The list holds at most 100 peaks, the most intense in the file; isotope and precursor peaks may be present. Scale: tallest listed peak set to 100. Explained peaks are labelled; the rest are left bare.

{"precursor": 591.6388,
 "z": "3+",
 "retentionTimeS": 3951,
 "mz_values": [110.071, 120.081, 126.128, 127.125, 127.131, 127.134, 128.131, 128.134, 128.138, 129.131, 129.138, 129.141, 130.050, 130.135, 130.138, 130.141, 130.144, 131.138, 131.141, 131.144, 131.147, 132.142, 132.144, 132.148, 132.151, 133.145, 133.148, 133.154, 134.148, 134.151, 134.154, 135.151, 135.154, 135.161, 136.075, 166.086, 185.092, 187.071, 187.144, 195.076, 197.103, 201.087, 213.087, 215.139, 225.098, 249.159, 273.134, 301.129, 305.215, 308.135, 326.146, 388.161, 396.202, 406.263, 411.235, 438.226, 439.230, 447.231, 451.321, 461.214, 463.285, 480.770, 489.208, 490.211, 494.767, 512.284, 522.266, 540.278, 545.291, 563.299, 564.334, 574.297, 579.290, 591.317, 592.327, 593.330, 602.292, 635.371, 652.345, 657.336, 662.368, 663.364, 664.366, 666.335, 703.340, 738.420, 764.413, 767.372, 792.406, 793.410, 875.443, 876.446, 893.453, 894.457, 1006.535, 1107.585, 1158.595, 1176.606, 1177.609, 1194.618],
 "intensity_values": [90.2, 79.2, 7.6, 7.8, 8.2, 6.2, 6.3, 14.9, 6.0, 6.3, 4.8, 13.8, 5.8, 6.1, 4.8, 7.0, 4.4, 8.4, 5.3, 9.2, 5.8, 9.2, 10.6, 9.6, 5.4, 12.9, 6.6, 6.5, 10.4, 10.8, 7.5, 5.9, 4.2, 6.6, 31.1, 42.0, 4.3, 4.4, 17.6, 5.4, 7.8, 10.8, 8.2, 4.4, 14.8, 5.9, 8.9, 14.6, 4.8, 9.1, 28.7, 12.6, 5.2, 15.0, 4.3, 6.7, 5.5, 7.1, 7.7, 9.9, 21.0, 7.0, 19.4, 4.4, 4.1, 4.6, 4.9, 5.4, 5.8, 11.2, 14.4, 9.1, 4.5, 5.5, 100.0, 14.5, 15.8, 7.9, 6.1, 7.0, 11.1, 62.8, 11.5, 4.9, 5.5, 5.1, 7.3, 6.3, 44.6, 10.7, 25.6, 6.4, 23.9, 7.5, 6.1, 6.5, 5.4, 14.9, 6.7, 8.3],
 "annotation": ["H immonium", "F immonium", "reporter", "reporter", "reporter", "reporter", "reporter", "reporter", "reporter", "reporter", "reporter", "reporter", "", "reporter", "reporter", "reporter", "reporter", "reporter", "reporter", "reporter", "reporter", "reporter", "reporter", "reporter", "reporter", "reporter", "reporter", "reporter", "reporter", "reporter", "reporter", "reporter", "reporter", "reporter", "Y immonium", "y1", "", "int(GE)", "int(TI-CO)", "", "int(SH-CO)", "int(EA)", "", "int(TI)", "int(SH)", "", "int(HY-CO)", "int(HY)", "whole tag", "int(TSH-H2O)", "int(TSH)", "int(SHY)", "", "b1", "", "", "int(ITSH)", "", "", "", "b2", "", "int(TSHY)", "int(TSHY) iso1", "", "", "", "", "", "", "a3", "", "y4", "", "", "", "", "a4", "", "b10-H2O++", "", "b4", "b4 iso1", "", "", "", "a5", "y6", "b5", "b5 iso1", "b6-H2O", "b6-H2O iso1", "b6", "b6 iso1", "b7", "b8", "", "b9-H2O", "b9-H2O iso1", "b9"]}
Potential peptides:
- (tmtpro)-TGEAETITSHYLF [0.99]
Precursor error: -0.4 ppm
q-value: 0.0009
Organism: Homo sapiens
Termini: one end was not made by the enzyme
Stretches of unproven order: E3-A4, H10-L12

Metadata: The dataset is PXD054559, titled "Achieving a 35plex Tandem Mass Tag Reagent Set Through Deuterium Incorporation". Material from Homo sapiens was analysed. Experimental condition: material: cells. For digestion, trypsin was used. Fragmentation was done with HCD.